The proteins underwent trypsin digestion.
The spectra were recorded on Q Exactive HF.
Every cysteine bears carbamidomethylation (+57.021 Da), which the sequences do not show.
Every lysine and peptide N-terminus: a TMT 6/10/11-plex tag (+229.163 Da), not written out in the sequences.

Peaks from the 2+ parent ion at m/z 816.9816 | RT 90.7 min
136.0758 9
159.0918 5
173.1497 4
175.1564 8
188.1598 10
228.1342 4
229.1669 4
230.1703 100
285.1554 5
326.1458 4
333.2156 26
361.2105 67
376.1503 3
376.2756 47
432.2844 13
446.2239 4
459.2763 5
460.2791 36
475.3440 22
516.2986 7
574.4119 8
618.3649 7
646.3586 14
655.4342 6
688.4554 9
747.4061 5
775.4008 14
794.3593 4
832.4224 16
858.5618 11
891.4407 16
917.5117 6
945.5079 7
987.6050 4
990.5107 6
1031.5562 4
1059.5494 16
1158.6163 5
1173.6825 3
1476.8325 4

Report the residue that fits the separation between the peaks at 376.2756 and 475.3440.
Here the gap is 99.0684, a match for valine (V) with its residue mass of 99.0684.

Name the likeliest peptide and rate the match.
1) MVWEGLNVVK - 99%

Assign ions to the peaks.
159.09 = Imm-W | 228.13 = LN internal | 230.17 = intact tag | 285.16 = GLN internal | 333.22 = a(1) | 361.21 = b(1) | 376.28 = y(1) | 432.28 = a(2) | 460.28 = b(2) | 475.34 = y(2) | 574.41 = y(3) | 618.36 = a(3) | 646.36 = b(3) | 688.46 = y(4) | 747.41 = a(4) | 775.40 = b(4) | 832.42 = b(5) | 858.56 = y(6) | 917.51 = a(6) | 945.51 = b(6) | 987.61 = y(7) | 1031.56 = a(7) | 1059.55 = b(7) | 1158.62 = b(8) | 1173.68 = y(8)

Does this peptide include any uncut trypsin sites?
No missed cleavages.